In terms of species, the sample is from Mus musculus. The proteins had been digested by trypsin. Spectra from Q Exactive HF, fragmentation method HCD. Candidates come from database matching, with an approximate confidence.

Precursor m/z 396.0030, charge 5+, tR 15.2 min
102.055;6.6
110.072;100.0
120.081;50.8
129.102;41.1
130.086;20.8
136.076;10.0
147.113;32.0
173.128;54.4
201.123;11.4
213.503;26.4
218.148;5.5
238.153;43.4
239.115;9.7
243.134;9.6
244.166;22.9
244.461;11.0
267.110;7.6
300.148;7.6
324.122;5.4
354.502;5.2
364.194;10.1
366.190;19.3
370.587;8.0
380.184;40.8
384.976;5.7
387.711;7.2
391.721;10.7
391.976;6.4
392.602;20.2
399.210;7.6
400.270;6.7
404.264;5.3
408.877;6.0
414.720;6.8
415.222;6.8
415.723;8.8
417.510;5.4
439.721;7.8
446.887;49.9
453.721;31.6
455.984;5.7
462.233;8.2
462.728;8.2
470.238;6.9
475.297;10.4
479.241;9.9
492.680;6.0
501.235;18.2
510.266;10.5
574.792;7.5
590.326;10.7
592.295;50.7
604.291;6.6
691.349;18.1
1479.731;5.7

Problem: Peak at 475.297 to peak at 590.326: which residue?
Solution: The residue mass of aspartate (D) is 115.027, which matches the gap of 115.029.

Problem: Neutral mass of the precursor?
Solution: Neutral mass = 5 × (m/z − 1.00728) = 1974.979 Da.

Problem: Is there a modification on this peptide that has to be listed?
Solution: Negative.

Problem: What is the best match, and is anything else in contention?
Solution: HEAQRHFLETHDARTK (firm)

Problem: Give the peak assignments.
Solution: {"immonium E": 102.055, "immonium H": 110.072, "immonium F": 120.081, "y1-H2O": 129.102, "y1-NH3": 130.086, "y1": 147.113, "y4++": 238.153, "a2": 239.115, "y6+++": 243.134, "b2": 267.110, "y6++": 364.194, "b6++": 380.184, "precursor-NH3^5": 392.602, "y3": 404.264, "y7++": 414.720, "y7++ iso1": 415.222, "b7++": 453.721, "y8-H2O++": 470.238, "y4": 475.297, "y8++": 479.241, "b12+++": 501.235, "b8++": 510.266, "b9++": 574.792, "y5": 590.326, "b5-H2O": 604.291}

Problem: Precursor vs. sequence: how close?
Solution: The m/z calculates to 396.0027, so the error is +0.7 ppm.

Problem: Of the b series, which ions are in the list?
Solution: b2, b6, b7, b8, b9 and b12.